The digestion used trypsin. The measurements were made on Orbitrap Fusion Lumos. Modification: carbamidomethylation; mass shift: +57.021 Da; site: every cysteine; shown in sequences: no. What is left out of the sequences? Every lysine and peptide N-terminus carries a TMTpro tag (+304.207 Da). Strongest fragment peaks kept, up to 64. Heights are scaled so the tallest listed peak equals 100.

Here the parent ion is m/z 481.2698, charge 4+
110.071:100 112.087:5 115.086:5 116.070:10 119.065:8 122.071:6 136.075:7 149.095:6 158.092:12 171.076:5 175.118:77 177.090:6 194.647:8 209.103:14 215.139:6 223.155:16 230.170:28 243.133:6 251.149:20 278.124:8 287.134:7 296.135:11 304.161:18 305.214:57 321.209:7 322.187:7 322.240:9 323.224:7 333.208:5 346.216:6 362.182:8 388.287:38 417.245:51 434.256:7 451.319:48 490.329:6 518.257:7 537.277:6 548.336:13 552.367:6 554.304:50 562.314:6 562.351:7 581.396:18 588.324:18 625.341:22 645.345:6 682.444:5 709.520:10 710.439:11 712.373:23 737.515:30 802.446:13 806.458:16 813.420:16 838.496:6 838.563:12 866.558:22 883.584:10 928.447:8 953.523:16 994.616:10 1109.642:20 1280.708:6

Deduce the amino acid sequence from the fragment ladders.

The precursor is at m/z 481.2698, its charge is 4+, and its neutral mass is 1921.050 Da.

y fragments, read from the C-terminus, starting with one water and one proton (19.018):
y1 175.118: +156.100 = R
y2 304.161: +129.043 = E
y3 417.245: +113.084 = L/I
y4 554.304: +137.059 = H
y5 625.341: +71.037 = A
y6 712.373: +87.032 = S
y7 813.420: +101.047 = T
y8 928.447: +115.027 = D
Subtract the last y ion from the whole peptide (MH+): 993.61 = an unassigned stretch

Start at 1.007 (a proton) and follow the b series from the N-terminus:
b1 737.515: +736.508 = K(+304.21) with the terminal +304.21
b2 866.558: +129.043 = E
b3 994.616: +128.058 = Q
b4 1109.642: +115.026 = D

Match: KEQDTSAHLER, calculated mass 1921.051 Da. These steps cannot tell L from I.

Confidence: very strong
Ion assignments: [(110.071, "immonium H"), (112.087, "immonium R-NH3"), (158.092, "y1-NH3"), (175.118, "y1"), (209.103, "internal AH"), (215.139, "internal LE-CO"), (223.155, "internal HL-CO"), (243.133, "internal LE"), (251.149, "internal HL"), (278.124, "internal SAH-H2O"), (287.134, "y2-NH3"), (296.135, "internal SAH"), (304.161, "y2"), (305.214, "whole tag"), (322.187, "internal AHL"), (417.245, "y3"), (537.277, "y4-NH3"), (554.304, "y4"), (625.341, "y5"), (709.520, "a1"), (712.373, "y6"), (737.515, "b1"), (813.420, "y7"), (838.563, "a2"), (866.558, "b2"), (928.447, "y8"), (994.616, "b3"), (1109.642, "b4")]